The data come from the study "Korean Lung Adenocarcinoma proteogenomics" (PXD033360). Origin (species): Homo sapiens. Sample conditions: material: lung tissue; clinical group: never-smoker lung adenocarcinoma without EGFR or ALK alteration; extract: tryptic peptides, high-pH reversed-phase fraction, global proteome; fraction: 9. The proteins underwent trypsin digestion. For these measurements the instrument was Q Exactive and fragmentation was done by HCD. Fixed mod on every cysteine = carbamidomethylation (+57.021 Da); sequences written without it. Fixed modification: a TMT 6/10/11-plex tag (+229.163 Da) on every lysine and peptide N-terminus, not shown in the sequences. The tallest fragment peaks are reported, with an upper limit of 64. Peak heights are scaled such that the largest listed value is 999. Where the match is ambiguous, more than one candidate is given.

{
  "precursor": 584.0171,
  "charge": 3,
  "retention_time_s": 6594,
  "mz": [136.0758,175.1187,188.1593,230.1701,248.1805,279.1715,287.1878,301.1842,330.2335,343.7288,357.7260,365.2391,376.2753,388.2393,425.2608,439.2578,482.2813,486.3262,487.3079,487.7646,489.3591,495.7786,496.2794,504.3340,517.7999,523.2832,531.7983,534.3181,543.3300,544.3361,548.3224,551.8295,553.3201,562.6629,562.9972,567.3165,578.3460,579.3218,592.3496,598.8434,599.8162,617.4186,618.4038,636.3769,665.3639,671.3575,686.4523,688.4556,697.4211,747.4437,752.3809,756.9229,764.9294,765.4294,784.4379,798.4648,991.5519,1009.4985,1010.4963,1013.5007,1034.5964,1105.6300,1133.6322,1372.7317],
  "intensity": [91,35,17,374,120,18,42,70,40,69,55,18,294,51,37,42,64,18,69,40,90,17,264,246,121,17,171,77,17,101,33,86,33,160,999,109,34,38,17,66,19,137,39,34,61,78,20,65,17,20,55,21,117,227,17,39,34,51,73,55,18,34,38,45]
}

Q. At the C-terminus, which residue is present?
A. Lysine (K).

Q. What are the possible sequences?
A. RNTIYNAAIQK - near certain

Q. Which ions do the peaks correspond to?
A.
ion	m/z
immonium Y	136.08
intact tag	230.17
b(3)++	301.18
b(4)++	357.73
y(1)	376.28
b(5)++	439.26
y(2)-H2O	486.33
y(2)-NH3	487.31
b(6)-NH3++	487.76
b(6)++	496.28
y(2)	504.33
b(7)-NH3++	523.28
b(7)++	531.80
b(8)++	567.32
p-NH3+++	578.35
y(3)	617.42
y(4)	688.46
b(4)-NH3	697.42
b(6)	991.55
a(8)	1105.63
b(8)	1133.63

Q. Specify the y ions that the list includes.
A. y1, y2, y3 and y4.